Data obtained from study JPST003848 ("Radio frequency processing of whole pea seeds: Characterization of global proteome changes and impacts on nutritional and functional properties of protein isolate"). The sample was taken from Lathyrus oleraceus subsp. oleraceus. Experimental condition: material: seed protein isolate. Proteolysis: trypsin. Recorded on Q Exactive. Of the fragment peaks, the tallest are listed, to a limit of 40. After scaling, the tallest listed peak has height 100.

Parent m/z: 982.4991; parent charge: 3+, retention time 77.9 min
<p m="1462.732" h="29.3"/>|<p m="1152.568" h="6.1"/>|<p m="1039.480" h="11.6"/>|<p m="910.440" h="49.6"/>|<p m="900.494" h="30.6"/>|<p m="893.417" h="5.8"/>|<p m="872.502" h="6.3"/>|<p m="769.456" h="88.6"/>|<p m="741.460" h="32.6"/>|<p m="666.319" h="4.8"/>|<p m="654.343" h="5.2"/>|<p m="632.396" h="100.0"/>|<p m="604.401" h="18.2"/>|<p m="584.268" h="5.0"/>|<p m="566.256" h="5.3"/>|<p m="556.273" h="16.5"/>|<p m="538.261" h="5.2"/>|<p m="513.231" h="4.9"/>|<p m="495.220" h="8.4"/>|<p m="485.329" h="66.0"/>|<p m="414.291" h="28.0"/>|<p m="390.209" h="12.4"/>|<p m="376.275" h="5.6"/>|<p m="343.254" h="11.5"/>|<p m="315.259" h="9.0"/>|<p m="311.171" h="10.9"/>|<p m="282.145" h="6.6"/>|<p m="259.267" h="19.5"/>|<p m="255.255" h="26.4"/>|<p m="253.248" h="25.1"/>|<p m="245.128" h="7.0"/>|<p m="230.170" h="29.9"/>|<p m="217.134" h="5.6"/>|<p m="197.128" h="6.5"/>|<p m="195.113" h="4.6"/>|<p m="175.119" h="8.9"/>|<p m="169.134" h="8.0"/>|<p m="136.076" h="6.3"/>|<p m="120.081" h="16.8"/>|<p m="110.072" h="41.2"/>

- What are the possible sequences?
  [TMT6plex]-IAAFHMPPSSGSAPVNLEPFFESAGR [99%]

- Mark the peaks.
  110.072 imm H
120.081 imm F
169.134 internal PV-CO
175.119 y1
195.113 internal PP
197.128 internal PV
217.134 internal PF-CO
230.170 tag ion
245.128 internal PF
282.145 internal PPS
311.171 internal PVN
315.259 a1
343.254 b1
390.209 y4
414.291 b2
485.329 b3
513.231 internal FHMP
604.401 a4
632.396 b4
654.343 b11-H2O(2+)
666.319 y6
741.460 a5
769.456 b5
872.502 a6
893.417 y8-NH3
900.494 b6
910.440 y8
1039.480 y9
1152.568 y10
1462.732 y13

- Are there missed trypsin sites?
  None were missed.

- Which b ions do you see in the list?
  b1, b2, b3, b4, b5 and b6.